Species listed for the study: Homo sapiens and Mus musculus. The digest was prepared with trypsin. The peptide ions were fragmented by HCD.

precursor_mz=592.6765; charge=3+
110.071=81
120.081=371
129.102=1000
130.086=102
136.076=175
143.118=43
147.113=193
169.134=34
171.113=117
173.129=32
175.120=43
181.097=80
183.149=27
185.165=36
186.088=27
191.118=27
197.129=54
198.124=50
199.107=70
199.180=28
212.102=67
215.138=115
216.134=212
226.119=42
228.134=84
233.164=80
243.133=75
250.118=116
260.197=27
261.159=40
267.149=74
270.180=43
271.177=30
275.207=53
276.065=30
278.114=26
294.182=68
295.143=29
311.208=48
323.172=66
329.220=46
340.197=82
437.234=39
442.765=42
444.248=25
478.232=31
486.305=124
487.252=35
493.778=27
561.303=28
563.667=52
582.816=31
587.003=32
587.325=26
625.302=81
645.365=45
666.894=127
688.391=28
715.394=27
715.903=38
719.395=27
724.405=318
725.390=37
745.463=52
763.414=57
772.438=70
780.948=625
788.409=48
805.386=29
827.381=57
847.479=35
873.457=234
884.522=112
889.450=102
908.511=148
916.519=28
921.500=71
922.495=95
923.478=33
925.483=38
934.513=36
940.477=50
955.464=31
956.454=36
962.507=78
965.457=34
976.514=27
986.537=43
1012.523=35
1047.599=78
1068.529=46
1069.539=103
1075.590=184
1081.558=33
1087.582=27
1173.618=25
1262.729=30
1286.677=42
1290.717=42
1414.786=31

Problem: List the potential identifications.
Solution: SKLDFLRPFSVPNKK - 99%

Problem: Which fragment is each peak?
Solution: 147.113 y1, 275.207 y2, 486.305 y4, 916.519 y8, 666.894 y11^2+, 724.405 y12^2+, 780.948 y13^2+, 563.667 y14^3+, 216.134 b2, 329.220 b3, 444.248 b4, 1290.717 b11, 129.102 y1-18, 130.086 y1-17, 715.394 y12-18^2+, 715.903 y12-17^2+, 772.438 y13-17^2+, 198.124 b2-18, 199.107 b2-17, 311.208 b3-18, 1087.582 b9-17, 587.325 b10-18^2+, 1262.729 a11, 587.003 p-17^3+, 340.197 internal PNK, 120.081 imm(F)